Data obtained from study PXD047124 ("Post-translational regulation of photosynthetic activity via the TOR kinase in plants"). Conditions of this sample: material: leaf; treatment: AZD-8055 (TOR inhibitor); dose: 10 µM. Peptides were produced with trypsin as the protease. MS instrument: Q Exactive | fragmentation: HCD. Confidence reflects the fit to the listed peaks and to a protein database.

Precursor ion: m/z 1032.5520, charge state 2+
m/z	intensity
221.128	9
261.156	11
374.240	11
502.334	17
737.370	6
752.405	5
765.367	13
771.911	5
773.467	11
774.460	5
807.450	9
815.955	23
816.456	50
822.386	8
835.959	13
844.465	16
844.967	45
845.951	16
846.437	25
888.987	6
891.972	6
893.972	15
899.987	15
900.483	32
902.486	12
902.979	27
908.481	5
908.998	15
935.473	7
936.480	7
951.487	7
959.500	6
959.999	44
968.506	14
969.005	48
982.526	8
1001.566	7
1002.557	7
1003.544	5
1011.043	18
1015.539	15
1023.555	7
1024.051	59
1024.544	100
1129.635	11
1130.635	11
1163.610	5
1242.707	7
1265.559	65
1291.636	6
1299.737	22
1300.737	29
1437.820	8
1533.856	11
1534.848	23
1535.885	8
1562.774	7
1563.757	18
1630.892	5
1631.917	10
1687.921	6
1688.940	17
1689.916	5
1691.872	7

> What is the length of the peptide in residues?
18 amino acid residues.

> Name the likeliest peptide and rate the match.
  TFQGPPHGIQVERDKLNK, probability 0.99

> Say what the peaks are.
221.128 a2, 261.156 y2, 374.240 y3, 502.334 y4, 737.370 a7, 765.367 b7, 773.467 y6, 807.450 y14-NH3++, 815.955 y14++, 822.386 b8, 835.959 y15-NH3++, 844.465 y15++, 893.972 b16-NH3++, 899.987 y16-NH3++, 900.483 y16-NH3++ iso1, 902.486 b16++, 908.481 y16++, 935.473 b9, 936.480 b9 iso1, 959.500 b17++, 1001.566 y8, 1023.555 prec-H2O++, 1024.051 prec-NH3++, 1024.544 prec-NH3++ iso1, 1129.635 y9, 1130.635 y9 iso1, 1242.707 y10, 1291.636 b12, 1299.737 y11, 1300.737 y11 iso1, 1533.856 y13, 1562.774 b14, 1630.892 y14, 1687.921 y15

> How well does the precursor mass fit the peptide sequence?
Since the calculated m/z is 1032.5529, the error works out to -0.9 ppm.

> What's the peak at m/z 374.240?
At m/z 374.240: y3, corresponding to the last 3 residues (LNK), charge 1+.

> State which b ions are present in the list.
b7, b8, b9, b12, b14, b16 and b17.

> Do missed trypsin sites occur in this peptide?
Yes: after R13 and K15 (2 in all).